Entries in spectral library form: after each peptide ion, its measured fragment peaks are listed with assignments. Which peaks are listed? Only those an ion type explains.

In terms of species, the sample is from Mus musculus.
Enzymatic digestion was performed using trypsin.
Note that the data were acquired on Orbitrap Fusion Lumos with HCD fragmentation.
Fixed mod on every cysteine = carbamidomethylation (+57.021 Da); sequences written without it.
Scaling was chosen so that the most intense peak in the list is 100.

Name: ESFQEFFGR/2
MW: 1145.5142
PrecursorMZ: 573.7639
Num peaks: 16
120.081 80 imm. F
158.091 7 y1-NH3
175.118 17 y1
189.086 15 a2
199.071 12 b2-H2O
217.081 16 b2
232.140 37 y2
346.138 10 b3-H2O
379.210 35 y3
383.182 13 y6-H2O^2
526.278 89 y4
655.320 100 y5
765.368 9 y6-H2O
766.360 42 y6-NH3
783.378 66 y6
930.438 21 y7
Chance of being right: 99%